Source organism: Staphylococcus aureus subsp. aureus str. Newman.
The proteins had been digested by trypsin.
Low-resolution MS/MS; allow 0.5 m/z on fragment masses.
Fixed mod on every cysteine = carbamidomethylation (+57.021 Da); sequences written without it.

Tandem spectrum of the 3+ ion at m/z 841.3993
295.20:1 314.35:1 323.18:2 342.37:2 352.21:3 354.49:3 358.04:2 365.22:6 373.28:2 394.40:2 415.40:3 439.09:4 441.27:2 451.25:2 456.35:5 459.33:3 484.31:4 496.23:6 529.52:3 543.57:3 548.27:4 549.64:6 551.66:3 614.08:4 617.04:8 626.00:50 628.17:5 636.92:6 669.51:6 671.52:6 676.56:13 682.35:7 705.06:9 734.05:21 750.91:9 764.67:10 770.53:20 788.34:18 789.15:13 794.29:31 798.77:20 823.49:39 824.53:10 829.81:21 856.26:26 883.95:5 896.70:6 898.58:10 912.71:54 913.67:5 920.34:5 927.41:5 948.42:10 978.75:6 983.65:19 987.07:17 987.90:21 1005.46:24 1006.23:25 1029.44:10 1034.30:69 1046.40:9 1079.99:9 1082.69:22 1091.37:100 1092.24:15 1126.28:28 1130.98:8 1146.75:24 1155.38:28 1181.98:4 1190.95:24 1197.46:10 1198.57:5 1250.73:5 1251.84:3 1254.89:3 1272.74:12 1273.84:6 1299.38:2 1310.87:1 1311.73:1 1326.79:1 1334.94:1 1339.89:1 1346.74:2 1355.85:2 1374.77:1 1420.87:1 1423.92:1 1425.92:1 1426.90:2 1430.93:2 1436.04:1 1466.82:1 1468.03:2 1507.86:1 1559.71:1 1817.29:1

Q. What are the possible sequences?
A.
#1 AAAQNGWIDEERVVMEQMVSMK, 99%

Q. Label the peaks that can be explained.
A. 365.22 -> y3, 983.65 -> y8, 669.51 -> y11^2, 734.05 -> y12^2, 798.77 -> y13^2, 856.26 -> y14^2, 912.71 -> y15^2, 1005.46 -> y16^2, 1034.30 -> y17^2, 1091.37 -> y18^2, 1155.38 -> y19^2, 1190.95 -> y20^2, 794.29 -> y20^3, 342.37 -> b4, 456.35 -> b5, 927.41 -> b9, 1079.99 -> b19^2, 496.23 -> b6-NH3, 682.35 -> b7-NH3, 770.53 -> b14^2 or y19^3, 1082.69 -> y9 or y18-NH3^2

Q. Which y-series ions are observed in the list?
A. y3, y8, y11, y12, y13, y14, y15, y16, y17, y18, y19 and y20.

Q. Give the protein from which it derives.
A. Delta-aminolevulinic acid dehydratase (hemB, P0C1R9), residues 282 to 303; the same sequence is also encoded elsewhere (other genes: 4).

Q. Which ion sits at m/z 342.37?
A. That's b4 at m/z 342.37, in other words the first 4 residues (AAAQ), charge 1+.